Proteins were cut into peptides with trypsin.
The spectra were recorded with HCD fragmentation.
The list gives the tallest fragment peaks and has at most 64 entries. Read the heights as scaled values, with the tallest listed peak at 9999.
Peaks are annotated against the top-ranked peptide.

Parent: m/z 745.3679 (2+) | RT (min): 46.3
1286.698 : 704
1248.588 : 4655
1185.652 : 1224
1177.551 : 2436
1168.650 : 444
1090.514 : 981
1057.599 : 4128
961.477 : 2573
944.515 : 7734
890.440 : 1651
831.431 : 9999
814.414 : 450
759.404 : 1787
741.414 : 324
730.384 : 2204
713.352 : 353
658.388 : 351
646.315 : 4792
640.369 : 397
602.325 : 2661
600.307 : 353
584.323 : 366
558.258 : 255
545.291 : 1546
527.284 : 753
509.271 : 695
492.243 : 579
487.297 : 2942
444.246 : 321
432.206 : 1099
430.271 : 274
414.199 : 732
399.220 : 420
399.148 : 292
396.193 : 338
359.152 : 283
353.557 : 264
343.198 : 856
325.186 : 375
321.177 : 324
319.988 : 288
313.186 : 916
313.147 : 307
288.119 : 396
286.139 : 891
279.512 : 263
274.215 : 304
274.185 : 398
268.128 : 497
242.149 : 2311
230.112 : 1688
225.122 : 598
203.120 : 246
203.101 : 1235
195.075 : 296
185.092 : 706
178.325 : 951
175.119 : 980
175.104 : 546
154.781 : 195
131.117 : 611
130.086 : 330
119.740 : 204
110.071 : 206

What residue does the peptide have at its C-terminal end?
The residue is arginine (R).

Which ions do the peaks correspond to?
175.119 = y1 +R | 492.243 = y4 +STE | 646.315 = y6 +PG | 759.404 = y7 +L | 890.440 = y8 +M | 961.477 = y9 +A | 1090.514 = y10 +E | 1177.551 = y11 +S | 1248.588 = y12 +A | 242.149 = b2 +LQ | 313.186 = b3 +A | 225.122 = b2-NH3 | 288.119 = int(ASE)

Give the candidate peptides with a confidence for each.
LQASEAMLPGSTER
Confidence in the match: confident